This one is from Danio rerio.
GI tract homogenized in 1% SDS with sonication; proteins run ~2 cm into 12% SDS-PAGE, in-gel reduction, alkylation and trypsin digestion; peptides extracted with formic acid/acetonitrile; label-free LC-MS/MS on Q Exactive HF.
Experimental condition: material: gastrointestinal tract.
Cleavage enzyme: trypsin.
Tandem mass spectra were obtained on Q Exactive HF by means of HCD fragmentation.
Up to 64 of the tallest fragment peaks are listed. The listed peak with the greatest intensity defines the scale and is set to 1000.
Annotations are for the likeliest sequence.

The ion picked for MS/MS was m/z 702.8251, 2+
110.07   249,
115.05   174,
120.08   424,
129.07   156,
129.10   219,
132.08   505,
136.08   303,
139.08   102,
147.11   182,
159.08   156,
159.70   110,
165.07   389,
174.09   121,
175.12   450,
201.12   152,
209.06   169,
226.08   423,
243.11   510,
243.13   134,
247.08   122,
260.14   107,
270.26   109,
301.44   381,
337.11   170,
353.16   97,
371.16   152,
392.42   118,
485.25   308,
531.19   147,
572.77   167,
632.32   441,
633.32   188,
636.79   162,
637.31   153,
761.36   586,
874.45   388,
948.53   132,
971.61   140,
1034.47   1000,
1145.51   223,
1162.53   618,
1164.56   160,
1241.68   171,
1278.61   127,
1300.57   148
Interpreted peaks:
m/z 120.08: F immonium
m/z 136.08: Y immonium
m/z 175.12: y1
m/z 226.08: b2-NH3
m/z 243.11: b2
m/z 243.13: internal-LE
m/z 353.16: b3-H2O
m/z 371.16: b3
m/z 485.25: y3
m/z 531.19: b4
m/z 572.77: y8-H2O 2+
m/z 632.32: y4
m/z 636.79: y9-H2O 2+
m/z 761.36: y5
m/z 874.45: y6
m/z 1034.47: y7
m/z 1145.51: y8-NH3
m/z 1162.53: y8
Assignment: NQQC(+57.02)LEFFYR 0.99
Chemical formula: C63H89N17O18S | Calculated monoisotopic mass: 1403.6292 Da | Precursor error: +4.6 ppm | Measured neutral mass: 1403.636 Da | Stretches of unproven order: N1-Q2, F8-Y9